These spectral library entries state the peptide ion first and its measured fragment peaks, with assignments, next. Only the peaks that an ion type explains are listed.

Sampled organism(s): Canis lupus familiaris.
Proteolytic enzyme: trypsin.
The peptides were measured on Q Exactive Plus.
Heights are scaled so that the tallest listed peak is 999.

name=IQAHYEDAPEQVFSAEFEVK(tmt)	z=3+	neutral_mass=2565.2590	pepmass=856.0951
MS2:
101.071 = 234 = imm. Q; 102.055 = 64 = imm. E; 110.072 = 298 = imm. H; 120.081 = 601 = imm. F
136.076 = 150 = imm. Y; 159.076 = 111 = int. SA; 199.108 = 154 = int. PE-28; 200.140 = 58 = int. QV-28
201.087 = 86 = int. AE; 217.097 = 98 = int. FS-18; 227.102 = 333 = int. PE; 228.134 = 52 = int. QV
230.170 = 492 = tag ion; 235.108 = 51 = int. FS; 242.148 = 68 = b2; 249.123 = 86 = int. EF-28
277.118 = 94 = int. EF; 288.121 = 55 = int. SAE; 301.129 = 54 = int. HY; 337.152 = 59 = int. PEQ-18
355.161 = 546 = int. PEQ; 376.276 = 999 = y1; 422.252 = 73 = a4; 450.247 = 131 = b4
454.226 = 62 = int. PEQV; 475.344 = 665 = y2; 513.236 = 69 = b9(2+); 577.758 = 103 = b10(2+)
585.314 = 54 = a5; 586.376 = 51 = y3-18; 604.388 = 453 = y3; 613.310 = 140 = b5
641.788 = 128 = b11(2+); 691.324 = 93 = b12(2+); 742.350 = 76 = b6; 751.455 = 571 = y4
862.488 = 69 = y5-18; 880.499 = 253 = y5; 928.415 = 834 = b8; 951.538 = 159 = y6
1038.567 = 265 = y7; 1154.511 = 173 = b10; 1185.635 = 201 = y8; 1282.575 = 151 = b11
P(correct): 99%

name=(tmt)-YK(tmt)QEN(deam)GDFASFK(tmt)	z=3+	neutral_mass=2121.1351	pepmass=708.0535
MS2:
101.071 = 96 = imm. Q; 102.055 = 102 = imm. E; 120.081 = 138 = imm. F; 136.076 = 200 = imm. Y
230.170 = 999 = tag ion; 376.277 = 351 = y1; 504.298 = 125 = b4(2+); 523.344 = 104 = y2
561.813 = 774 = b5(2+); 610.377 = 131 = y3; 647.838 = 254 = b7(2+); 681.416 = 75 = y4
702.376 = 56 = precursor-17(3+); 721.370 = 68 = b8(2+); 756.886 = 66 = b9(2+); 828.482 = 108 = y5
982.508 = 94 = y7-18; 1000.532 = 297 = y7; 1115.549 = 70 = y8
P(correct): 99%

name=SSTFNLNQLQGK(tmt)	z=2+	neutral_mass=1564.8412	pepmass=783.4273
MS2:
101.071 = 55 = imm. Q; 120.081 = 352 = imm. F; 157.061 = 76 = b2-18; 200.139 = 105 = int. NL-28
221.128 = 156 = int. TF-28; 228.134 = 150 = int. NL; 230.170 = 462 = tag ion; 231.112 = 39 = int. TF-18
243.110 = 117 = int. NQ; 249.123 = 77 = int. TF; 258.108 = 364 = b3-18; 262.119 = 207 = int. FN
276.119 = 60 = b3; 345.154 = 47 = int. TFN-18; 356.192 = 72 = int. LNQ; 363.166 = 113 = int. TFN
375.201 = 39 = int. FNL; 376.275 = 335 = y1; 405.177 = 63 = b4-18; 433.297 = 999 = y2
476.251 = 38 = int. TFNL; 520.206 = 119 = b5-17; 537.233 = 57 = b5; 543.343 = 73 = y3-18
544.331 = 171 = y3-17; 561.356 = 788 = y3; 650.315 = 84 = b6; 674.440 = 595 = y4
785.474 = 142 = y5-17; 802.498 = 240 = y5; 899.511 = 107 = y6-17; 916.541 = 512 = y6
1012.592 = 41 = y7-17; 1029.624 = 143 = y7; 1143.674 = 115 = y8
P(correct): 99%

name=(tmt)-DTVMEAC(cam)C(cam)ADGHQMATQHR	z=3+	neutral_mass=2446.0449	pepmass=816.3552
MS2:
102.055 = 89 = imm. E; 104.053 = 112 = imm. M; 110.072 = 999 = imm. H; 133.043 = 340 = imm. C(cam)
158.093 = 59 = y1-17; 167.093 = 124 = int. GH-28; 175.119 = 493 = y1; 195.088 = 150 = int. GH
230.170 = 142 = tag ion; 232.075 = 45 = int. AC(cam); 261.090 = 70 = int. ME; 266.124 = 62 = int. HQ
295.151 = 76 = y2-17; 310.114 = 46 = int. DGH; 312.177 = 130 = y2; 323.145 = 49 = int. GHQ
345.198 = 139 = b1; 347.102 = 49 = int. C(cam)AD; 418.252 = 41 = a2; 440.236 = 79 = y3
446.245 = 166 = b2; 504.743 = 76 = y8(2+); 517.319 = 82 = a3; 533.255 = 99 = y9(2+)
541.284 = 140 = y4; 545.312 = 313 = b3; 612.321 = 250 = y5; 676.355 = 286 = b4
743.360 = 346 = y6; 777.397 = 49 = a5; 788.825 = 120 = b12(2+); 805.396 = 400 = b5
810.354 = 112 = precursor-18(3+); 852.855 = 121 = b13(2+); 854.392 = 133 = y7-17; 871.420 = 398 = y7
876.432 = 242 = b6; 918.369 = 50 = b14(2+); 1008.479 = 116 = y8; 1036.464 = 125 = b7
1065.499 = 168 = y9; 1180.526 = 121 = y10; 1196.485 = 48 = b8; 1251.562 = 55 = y11
1382.555 = 117 = b10; 1411.586 = 41 = y12; 1439.586 = 98 = b11
P(correct): 99%

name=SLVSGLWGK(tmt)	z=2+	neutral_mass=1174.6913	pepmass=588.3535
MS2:
159.092 = 261 = imm. W; 159.111 = 34 = int. VS-28; 169.097 = 24 = int. VS-18; 173.128 = 971 = a2
187.108 = 102 = int. VS; 201.123 = 784 = b2; 226.118 = 136 = int. VSG-18; 230.170 = 423 = tag ion
240.133 = 34 = int. SGL-18; 244.129 = 96 = int. VSG; 258.144 = 76 = int. SGL; 282.182 = 38 = b3-18
300.193 = 88 = b3; 357.212 = 29 = int. LVSG; 376.275 = 328 = y1; 426.235 = 60 = b5-18
433.297 = 999 = y2; 539.318 = 23 = b6-18; 602.350 = 30 = y3-17; 619.376 = 859 = y3
732.459 = 122 = y4; 789.482 = 225 = y5; 858.502 = 23 = y6-18; 876.513 = 332 = y6
975.581 = 51 = y7
P(correct): 99%